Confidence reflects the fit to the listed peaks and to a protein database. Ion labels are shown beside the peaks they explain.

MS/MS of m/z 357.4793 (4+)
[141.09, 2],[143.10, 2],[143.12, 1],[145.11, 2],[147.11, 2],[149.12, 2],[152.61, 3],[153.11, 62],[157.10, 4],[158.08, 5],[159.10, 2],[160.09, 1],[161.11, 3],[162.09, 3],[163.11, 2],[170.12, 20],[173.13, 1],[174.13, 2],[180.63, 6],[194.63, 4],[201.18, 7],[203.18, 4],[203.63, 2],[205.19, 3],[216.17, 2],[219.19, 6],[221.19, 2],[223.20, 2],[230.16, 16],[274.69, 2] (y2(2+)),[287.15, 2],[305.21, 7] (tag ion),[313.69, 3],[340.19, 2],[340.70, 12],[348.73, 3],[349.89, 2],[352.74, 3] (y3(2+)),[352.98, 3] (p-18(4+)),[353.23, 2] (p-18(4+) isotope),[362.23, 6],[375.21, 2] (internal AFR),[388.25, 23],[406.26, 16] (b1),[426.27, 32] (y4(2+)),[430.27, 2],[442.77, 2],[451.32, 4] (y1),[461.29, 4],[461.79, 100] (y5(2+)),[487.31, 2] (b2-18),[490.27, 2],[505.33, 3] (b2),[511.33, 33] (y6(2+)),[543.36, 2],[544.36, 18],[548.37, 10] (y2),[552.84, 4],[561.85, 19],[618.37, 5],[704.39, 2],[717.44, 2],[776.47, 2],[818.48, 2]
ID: (itraq8)-TVAFRPK(itraq8)
Reliability: very high
Close rivals: none close
Monoisotopic mass: 1425.8917 Da
Precursor mass error: -2.6 ppm
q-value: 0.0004
Taxon: Phaeodactylum tricornutum
Order taken from the database: none

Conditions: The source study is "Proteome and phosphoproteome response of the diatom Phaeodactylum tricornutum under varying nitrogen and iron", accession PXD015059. Organism: Phaeodactylum tricornutum. Conditions of this sample: material: cells. enzyme=trypsin. Note that the instrument was LTQ Orbitrap Velos.